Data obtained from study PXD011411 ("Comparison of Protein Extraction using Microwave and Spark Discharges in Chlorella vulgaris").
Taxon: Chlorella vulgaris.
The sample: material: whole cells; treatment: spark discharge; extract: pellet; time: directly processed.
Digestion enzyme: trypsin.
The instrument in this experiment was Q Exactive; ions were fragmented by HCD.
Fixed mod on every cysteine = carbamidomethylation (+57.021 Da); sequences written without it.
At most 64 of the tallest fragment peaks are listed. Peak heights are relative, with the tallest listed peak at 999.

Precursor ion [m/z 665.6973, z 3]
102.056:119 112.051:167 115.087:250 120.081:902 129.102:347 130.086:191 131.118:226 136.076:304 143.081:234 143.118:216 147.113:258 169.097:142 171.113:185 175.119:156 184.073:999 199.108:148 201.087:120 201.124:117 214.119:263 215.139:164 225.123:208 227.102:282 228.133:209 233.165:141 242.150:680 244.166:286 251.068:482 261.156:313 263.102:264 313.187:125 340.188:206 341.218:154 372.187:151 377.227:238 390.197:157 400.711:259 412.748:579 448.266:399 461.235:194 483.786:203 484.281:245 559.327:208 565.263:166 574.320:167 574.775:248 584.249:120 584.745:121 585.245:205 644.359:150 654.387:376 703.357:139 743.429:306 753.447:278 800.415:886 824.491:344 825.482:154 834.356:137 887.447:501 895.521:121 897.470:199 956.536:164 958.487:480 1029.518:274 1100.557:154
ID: LQVAELVAAAAASPELAENK, 0.99
Modified residues: none
Molecular formula: C87H147N23O30
Matched intensity: 43%
Backbone bonds with an ion: 16 of 19
Protein: NAD(P)-binding domain-containing protein (D9Q98_010055, A0A9D4TN01)
Residues: 285-304
Protein's organism: Chlorella vulgaris
Precursor neutral mass: 1994.070 Da
Stretches of unproven order: L1-Q2, A4-L6
Annotated peaks: y1 = 147.113; y2 = 261.156; y3 = 390.197; y4 = 461.235; y5 = 574.320; y6 = 703.357; y7 = 800.415; y7++ = 400.711; y8 = 887.447; y9 = 958.487; y10 = 1029.518; y11 = 1100.557; b2 = 242.150; b3 = 341.218; b6 = 654.387; b7 = 753.447; b8 = 824.491; b9 = 895.521; y1-H2O = 129.102; y1-NH3 = 130.086; y3-H2O = 372.187; b2-NH3 = 225.123; internal-AAA = 214.119; internal-VAAA = 313.187; internal-PEL = 340.188; imm. E = 102.056